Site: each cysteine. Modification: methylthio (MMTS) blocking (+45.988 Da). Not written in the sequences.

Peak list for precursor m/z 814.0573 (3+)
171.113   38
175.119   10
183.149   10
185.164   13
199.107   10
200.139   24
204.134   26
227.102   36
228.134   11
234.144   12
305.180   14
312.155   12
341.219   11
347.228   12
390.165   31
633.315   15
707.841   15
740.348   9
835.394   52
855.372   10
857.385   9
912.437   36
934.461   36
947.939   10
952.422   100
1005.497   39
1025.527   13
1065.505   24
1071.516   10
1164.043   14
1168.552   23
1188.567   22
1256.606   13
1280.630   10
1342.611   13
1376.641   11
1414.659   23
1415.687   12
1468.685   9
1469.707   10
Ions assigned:
  234.144 y2
  347.228 y3
  740.348 y6
  855.372 y7
  952.422 y8
  1065.505 y9
  1280.630 y11
  1164.043 y21^2
  171.113 b2
Putative peptide: IGEETVDEVSTSKIPDDYDLSK
Confidence: very likely
Error: -1.6 ppm | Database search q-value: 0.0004 | Observed mass: 2439.150 Da

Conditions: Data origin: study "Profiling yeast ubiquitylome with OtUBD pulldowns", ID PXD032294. The sample is from Saccharomyces cerevisiae. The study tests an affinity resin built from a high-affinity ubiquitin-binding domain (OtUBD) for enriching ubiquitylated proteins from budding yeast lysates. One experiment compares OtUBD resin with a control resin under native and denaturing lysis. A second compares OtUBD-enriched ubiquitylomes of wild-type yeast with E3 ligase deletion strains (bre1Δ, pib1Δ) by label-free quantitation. Sample conditions: material: whole cell lysate, affinity pulldown eluate; medium: YPD; time: mid-exponential phase. The enzyme used for digestion was trypsin. Instrument = Q Exactive.